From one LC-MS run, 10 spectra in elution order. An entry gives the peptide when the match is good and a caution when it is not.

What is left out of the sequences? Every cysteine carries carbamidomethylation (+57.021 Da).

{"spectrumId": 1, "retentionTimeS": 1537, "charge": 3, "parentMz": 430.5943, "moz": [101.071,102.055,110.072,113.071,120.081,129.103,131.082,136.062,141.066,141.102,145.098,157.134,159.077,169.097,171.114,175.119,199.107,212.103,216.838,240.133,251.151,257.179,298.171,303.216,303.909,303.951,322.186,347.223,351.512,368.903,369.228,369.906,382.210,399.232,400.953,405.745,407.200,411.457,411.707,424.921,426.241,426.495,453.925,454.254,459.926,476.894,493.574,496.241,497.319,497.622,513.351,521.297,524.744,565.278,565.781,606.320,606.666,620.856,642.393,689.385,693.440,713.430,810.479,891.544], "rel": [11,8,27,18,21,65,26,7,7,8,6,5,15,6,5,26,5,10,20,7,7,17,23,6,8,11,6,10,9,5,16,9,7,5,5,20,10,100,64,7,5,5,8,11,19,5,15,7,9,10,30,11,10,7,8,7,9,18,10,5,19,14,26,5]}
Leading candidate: KAAQPTPVKPPR, 90%
Modifications: none
Explained intensity: 13%
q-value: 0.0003
Residues the ladder does not order: K1-Q4, P5-T6, P7-V8
Ions assigned: 175.119 [y1], 369.228 [y3], 497.319 [y4], 693.440 [y6], 347.223 [y6 2+], 891.544 [y8], 399.232 [b4], 382.210 [b4-NH3], 240.133 [b5-NH3 2+], 424.921 [precursor-NH3 3+], 101.071 [imm Q]

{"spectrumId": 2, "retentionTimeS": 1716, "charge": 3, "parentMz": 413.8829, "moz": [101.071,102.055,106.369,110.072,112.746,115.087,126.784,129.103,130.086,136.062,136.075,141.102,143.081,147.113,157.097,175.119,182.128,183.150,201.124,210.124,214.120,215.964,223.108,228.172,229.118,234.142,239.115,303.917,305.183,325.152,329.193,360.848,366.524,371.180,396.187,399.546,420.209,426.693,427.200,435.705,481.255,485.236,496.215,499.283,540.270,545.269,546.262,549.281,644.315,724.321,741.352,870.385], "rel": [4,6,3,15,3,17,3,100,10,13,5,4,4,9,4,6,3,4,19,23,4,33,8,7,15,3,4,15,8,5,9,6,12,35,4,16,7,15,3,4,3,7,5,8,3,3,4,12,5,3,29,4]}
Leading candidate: AAKVESYRCR, 98%
Modifications: only the fixed ones
Explained intensity: 31%
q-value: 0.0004
Residues the ladder does not order: S6-C9
Ions assigned: 175.119 [y1], 741.352 [y5], 371.180 [y5 2+], 870.385 [y6], 435.705 [y6 2+], 485.236 [y7 2+], 549.281 [y8 2+], 366.524 [y8 3+], 143.081 [b2], 499.283 [b5], 724.321 [y5-NH3], 426.693 [y6-H2O 2+], 540.270 [y8-H2O 2+], 115.087 [a2], 102.055 [imm E], 136.075 [imm Y]

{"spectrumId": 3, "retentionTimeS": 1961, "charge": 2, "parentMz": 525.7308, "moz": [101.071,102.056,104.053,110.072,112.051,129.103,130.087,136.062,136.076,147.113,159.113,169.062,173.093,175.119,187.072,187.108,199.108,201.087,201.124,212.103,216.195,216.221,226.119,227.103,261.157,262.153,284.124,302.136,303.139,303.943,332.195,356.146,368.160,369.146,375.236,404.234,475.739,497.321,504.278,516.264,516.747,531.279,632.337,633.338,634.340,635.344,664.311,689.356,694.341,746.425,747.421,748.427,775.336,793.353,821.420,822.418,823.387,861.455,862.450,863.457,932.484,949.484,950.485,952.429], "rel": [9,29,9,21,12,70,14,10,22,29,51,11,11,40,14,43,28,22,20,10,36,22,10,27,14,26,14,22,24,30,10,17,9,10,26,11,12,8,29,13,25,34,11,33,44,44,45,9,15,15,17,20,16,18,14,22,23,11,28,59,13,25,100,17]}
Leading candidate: EGAECELSR, 99%
Modifications: only the fixed ones
Explained intensity: 17%
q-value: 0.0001
Residues the ladder does not order: E1-G2
Ions assigned: 175.119 [y1], 262.153 [y2], 375.236 [y3], 504.278 [y4], 664.311 [y5], 793.353 [y6], 187.072 [b2], 775.336 [y6-H2O], 169.062 [b2-H2O], 102.056 [a1]

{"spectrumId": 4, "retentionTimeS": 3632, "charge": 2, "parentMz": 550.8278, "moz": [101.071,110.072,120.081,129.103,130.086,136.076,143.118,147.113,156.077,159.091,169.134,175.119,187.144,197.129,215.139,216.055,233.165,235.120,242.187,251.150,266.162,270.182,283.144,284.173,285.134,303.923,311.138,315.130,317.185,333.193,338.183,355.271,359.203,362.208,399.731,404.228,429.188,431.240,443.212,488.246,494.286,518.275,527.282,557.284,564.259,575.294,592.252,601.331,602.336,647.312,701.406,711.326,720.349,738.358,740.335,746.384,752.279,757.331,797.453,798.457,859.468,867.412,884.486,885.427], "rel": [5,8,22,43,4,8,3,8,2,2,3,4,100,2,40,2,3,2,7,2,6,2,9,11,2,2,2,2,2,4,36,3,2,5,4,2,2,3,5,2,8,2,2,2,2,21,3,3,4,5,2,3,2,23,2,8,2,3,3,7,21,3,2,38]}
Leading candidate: LKLVNEAWK, 90%
Modifications: none
Explained intensity: 21%
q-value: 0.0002
Residues the ladder does not order: N5-E6
Ions assigned: 147.113 [y1], 333.193 [y2], 404.228 [y3], 647.312 [y5], 746.384 [y6], 859.468 [y7], 494.286 [y8 2+], 242.187 [b2], 355.271 [b3], 129.103 [y1-H2O], 130.086 [y1-NH3], 159.091 [imm W]
Probably co-isolated: TLFYGSFHK [z=2] - 215.139 [b2], 284.173 [y2], 362.208 [b3], 431.240 [y3], 518.275 [y4], 575.294 [y5], 738.358 [y6], 885.427 [y7]

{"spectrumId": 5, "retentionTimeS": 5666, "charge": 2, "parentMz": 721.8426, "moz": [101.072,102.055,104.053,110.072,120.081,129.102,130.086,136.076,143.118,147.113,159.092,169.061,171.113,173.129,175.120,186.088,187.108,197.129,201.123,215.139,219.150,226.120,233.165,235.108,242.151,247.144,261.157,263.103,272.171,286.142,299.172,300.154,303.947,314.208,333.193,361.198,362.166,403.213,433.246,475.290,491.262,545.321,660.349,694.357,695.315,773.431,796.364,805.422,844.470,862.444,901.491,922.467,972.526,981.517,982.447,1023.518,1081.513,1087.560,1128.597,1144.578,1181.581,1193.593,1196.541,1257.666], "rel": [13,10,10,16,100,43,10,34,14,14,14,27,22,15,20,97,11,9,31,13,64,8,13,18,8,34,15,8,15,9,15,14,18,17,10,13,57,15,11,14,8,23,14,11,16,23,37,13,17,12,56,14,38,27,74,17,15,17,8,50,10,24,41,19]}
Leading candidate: FVDVWTYEMPR, 99%
Modifications: none
Explained intensity: 37%
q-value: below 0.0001
Residues the ladder does not order: F1-V2, Y7-E8
Ions assigned: 175.120 [y1], 272.171 [y2], 403.213 [y3], 695.315 [y5], 796.364 [y6], 982.447 [y7], 1081.513 [y8], 1196.541 [y9], 247.144 [b2], 362.166 [b3], 219.150 [a2], 102.055 [imm E], 104.053 [imm M], 120.081 [imm F], 136.076 [imm Y], 159.092 [imm W]
Probably co-isolated: GQLGDAGALDAIWR [z=2] - 186.088 [b2], 299.172 [b3], 361.198 [y2], 545.321 [y4], 660.349 [y5], 773.431 [y6], 844.470 [y7], 901.491 [y8], 972.526 [y9], 1087.560 [y10], 1144.578 [y11], 1257.666 [y12]

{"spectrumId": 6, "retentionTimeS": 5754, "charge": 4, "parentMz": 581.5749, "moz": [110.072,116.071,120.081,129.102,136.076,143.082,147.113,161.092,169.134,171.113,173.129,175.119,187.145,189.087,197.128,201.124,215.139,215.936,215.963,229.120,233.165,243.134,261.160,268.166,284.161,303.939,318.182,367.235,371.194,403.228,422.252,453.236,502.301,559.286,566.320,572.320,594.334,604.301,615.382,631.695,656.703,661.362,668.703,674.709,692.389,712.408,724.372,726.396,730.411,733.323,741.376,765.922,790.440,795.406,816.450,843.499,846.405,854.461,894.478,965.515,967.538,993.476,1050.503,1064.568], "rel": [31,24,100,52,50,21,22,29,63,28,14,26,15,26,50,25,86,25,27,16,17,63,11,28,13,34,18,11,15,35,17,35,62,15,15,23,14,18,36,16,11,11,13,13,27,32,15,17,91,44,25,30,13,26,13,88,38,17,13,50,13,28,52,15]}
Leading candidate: STLELSLKNEQLILHTAWAR, 90%
Modifications: none
Explained intensity: 15%
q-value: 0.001
Residues the ladder does not order: S1-T2, L5-L7, N9-L12, H15-A19
Ions assigned: 175.119 [y1], 741.376 [y6], 371.194 [y6 2+], 854.461 [y7], 967.538 [y8], 726.396 [y12 2+], 790.440 [y13 2+], 631.695 [y16 3+], 674.709 [y17 3+], 712.408 [y18 3+], 189.087 [b2], 284.161 [b3-H2O], 161.092 [a2], 110.072 [imm H]

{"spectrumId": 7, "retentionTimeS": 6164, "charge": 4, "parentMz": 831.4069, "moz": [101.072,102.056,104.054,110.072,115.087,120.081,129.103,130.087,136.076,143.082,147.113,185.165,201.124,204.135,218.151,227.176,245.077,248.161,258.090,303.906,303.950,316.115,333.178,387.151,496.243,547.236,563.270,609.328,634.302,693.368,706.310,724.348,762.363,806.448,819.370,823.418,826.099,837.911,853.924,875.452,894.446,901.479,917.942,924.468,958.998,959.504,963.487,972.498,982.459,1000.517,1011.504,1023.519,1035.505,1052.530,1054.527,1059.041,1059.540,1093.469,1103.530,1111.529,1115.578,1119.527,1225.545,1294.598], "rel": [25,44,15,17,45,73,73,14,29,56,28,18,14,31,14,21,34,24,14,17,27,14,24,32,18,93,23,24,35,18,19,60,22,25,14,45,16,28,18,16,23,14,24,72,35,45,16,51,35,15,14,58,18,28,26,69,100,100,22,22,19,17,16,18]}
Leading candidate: VLAGLLHLGNVHFVDSEDEALPCQVMDDTK, 60%
Ions assigned: 147.113 [y1], 248.161 [y2], 1093.469 [y9], 547.236 [y9 2+], 901.479 [b17 2+], 958.998 [b18 2+], 1023.519 [b19 2+], 1059.041 [b20 2+], 1115.578 [b21 2+], 129.103 [y1-H2O], 130.087 [y1-NH3], 185.165 [a2], 316.115 [DEA internal], 101.072 [imm Q], 102.056 [imm E], 104.054 [imm M], 110.072 [imm H], 120.081 [imm F], 959.504 [b18 2+ isotope], 1059.540 [b20 2+ isotope]
Probably co-isolated: AAEDYGVIKTDMFQTVDLYEGK [z=3] - 143.082 [b2], 204.135 [y2], 333.178 [y3], 387.151 [b4], 496.243 [y4], 609.328 [y5], 724.348 [y6], 823.418 [y7], 924.468 [y8], 1052.530 [y9], 1294.598 [b12]

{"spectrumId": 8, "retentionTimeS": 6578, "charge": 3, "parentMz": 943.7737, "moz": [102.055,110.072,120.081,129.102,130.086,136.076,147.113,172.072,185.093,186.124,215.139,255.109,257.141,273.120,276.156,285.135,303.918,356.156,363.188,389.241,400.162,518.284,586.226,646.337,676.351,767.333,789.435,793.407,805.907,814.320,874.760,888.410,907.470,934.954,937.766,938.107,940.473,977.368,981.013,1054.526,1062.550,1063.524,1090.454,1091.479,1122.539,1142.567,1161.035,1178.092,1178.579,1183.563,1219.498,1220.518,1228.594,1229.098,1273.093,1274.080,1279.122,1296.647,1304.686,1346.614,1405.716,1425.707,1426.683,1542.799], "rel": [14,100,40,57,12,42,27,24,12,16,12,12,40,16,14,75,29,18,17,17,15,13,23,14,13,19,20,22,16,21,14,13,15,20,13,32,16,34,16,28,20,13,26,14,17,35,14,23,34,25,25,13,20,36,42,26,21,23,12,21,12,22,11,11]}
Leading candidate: HFDADGNGYIEGKELENFFQELEK, 99%
Modifications: none
Explained intensity: 64%
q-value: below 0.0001
Residues the ladder does not order: A4-D5, G6-G8, G12-K13
Ions assigned: 147.113 [y1], 276.156 [y2], 389.241 [y3], 518.284 [y4], 646.337 [y5], 793.407 [y6], 940.473 [y7], 1054.526 [y8], 1183.563 [y9], 1296.647 [y10], 1425.707 [y11], 805.907 [y13 2+], 1122.539 [y19 2+], 1273.093 [y22 2+], 1346.614 [y23 2+], 285.135 [b2], 400.162 [b3], 586.226 [b5], 814.320 [b8], 977.368 [b9], 1090.454 [b10], 1219.498 [b11], 767.333 [b14 2+], 888.410 [b16 2+], 129.102 [y1-H2O], 130.086 [y1-NH3], 257.141 [a2], 937.766 [precursor-H2O 3+], 938.107 [precursor-NH3 3+], 172.072 [GN internal], 186.124 [GK internal], 102.055 [imm E], 110.072 [imm H], 120.081 [imm F], 136.076 [imm Y]

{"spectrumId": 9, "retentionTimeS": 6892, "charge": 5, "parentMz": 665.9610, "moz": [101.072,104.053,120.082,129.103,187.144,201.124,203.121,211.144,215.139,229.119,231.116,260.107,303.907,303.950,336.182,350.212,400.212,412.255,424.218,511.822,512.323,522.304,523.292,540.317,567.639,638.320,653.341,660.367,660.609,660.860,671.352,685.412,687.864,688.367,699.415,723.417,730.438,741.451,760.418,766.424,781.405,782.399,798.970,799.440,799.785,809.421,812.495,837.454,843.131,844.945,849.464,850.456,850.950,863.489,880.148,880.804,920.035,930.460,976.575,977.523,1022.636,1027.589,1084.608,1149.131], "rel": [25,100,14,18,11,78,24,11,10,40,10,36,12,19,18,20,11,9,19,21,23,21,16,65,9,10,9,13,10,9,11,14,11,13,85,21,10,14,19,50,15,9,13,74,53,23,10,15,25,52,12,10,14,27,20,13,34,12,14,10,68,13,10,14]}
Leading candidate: QAALGVMQMVEDTLIEHAHTKPLLPSQLVR, 90%
Modifications: none
Explained intensity: 69%
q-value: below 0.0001
Residues the ladder does not order: Q1-V6, D12-T13, A18-K21, P22-L23, P25-R30
Ions assigned: 699.415 [y6], 350.212 [y6 2+], 812.495 [y7], 1022.636 [y9], 511.822 [y9 2+], 730.438 [y13 2+], 798.970 [y14 2+], 863.489 [y15 2+], 920.035 [y16 2+], 976.575 [y17 2+], 1084.608 [y19 2+], 723.417 [y19 3+], 1149.131 [y20 2+], 766.424 [y20 3+], 799.440 [y21 3+], 843.131 [y22 3+], 540.317 [b6], 671.352 [b7], 930.460 [b9], 424.218 [b5-NH3], 522.304 [b6-H2O], 523.292 [b6-NH3], 653.341 [b7-H2O], 781.405 [b8-H2O], 782.399 [b8-NH3], 101.072 [a1], 512.323 [a6], 187.144 [TL-CO internal], 201.124 [VE-CO internal], 203.121 [VM-CO internal], 211.144 [PL internal], 215.139 [TL internal], 229.119 [VE internal], 231.116 [VM internal], 260.107 [MQ internal], 104.053 [imm M]

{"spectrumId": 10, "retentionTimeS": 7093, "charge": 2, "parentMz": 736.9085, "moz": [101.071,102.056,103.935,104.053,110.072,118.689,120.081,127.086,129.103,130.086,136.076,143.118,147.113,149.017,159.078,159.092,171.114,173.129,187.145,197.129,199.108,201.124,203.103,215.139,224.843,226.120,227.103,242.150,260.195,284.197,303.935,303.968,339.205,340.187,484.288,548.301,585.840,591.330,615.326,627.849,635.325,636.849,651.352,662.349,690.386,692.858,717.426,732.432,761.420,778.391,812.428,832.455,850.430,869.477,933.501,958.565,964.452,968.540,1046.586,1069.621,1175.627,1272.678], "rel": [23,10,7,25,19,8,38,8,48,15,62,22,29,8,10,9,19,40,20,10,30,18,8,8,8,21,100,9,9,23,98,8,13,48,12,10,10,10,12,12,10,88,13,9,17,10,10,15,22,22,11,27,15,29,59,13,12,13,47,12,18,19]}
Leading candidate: SLPEITAAVMEALK, 99%
Modifications: none
Explained intensity: 39%
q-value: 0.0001
Residues the ladder does not order: S1-L2, V9-A12
Ions assigned: 147.113 [y1], 260.195 [y2], 690.386 [y6], 761.420 [y7], 832.455 [y8], 933.501 [y9], 1046.586 [y10], 1175.627 [y11], 1272.678 [y12], 636.849 [y12 2+], 201.124 [b2], 129.103 [y1-H2O], 130.086 [y1-NH3], 173.129 [a2], 242.150 [AAV internal], 340.187 [LPE internal], 102.056 [imm E], 104.053 [imm M]

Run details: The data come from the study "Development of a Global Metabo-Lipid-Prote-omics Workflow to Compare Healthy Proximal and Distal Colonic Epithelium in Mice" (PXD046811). Biological source: Mus musculus. The sample: genotype: wild type; health: healthy. The enzyme used for digestion was trypsin. Tandem mass spectra were obtained on Q Exactive HF-X by means of HCD fragmentation.